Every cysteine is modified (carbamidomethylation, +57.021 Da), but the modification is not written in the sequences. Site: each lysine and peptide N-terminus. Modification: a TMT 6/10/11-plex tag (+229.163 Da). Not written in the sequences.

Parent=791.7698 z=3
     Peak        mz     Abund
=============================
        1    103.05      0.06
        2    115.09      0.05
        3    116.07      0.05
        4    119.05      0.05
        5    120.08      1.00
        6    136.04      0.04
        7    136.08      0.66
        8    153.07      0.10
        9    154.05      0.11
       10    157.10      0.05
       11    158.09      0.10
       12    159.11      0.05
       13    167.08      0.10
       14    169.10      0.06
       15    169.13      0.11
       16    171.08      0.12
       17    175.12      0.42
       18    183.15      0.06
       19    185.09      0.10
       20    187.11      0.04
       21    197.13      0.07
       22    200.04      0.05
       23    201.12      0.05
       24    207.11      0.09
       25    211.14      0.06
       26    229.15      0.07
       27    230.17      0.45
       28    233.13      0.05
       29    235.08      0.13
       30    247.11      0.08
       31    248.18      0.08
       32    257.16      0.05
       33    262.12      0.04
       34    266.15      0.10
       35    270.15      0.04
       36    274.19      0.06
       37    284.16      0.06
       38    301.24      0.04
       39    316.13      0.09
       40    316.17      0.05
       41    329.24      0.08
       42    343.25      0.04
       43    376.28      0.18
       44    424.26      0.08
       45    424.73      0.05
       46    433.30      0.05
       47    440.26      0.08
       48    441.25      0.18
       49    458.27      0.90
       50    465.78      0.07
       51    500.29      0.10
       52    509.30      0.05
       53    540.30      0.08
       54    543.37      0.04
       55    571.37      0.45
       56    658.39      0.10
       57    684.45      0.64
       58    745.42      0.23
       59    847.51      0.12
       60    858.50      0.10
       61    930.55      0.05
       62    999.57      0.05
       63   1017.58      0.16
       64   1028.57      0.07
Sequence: VELIYTSFVSM[Oxidation]ISSIPSVR [98%]
Calculated mass: 2372.2864 Da; Precursor error: +0.5 ppm; Source protein: F-ATPase gamma subunit (ATPase, R1DKU4); Location: 214-232; Species: Emiliania huxleyi; Observed mass: 2372.288 Da; Stretches of unproven order: E2-L3, T6-M11, S14-I15, P16-S17
Annotated peaks: imm. F (120.08); imm. Y (136.08); int. PS-CO (157.10); y(1)-NH3+ (158.09); int. VS-CO (159.11); int. PS-H2O (167.08); int. VS-H2O (169.10); y(1)+ (175.12); int. IP-CO (183.15); int. PS (185.09); int. VS (187.11); int. IS (201.12); int. IP (211.14); cleaved tag (230.17); int. SM[Oxidation] (235.08); y(2)-NH3+ (257.16); int. PSV-H2O (266.15); y(2)+ (274.19); int. PSV (284.16); a(1)+ (301.24); b(1)+ (329.24); y(4)-H2O+ (440.26); y(4)-NH3+ (441.25); y(4)+ (458.27); a(3)+ (543.37); b(3)+ (571.37); y(6)+ (658.39); b(4)+ (684.45); y(7)+ (745.42); b(5)+ (847.51); y(8)+ (858.50); b(6)-H2O+ (930.55); b(7)-H2O+ (1017.58); y(10)-CH4SO+ (1028.57)

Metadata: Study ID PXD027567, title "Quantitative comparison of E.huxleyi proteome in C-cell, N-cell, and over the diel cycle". The biological material was derived from Emiliania huxleyi. The enzyme used for digestion was trypsin. Note that the data were acquired on Q Exactive HF with HCD fragmentation.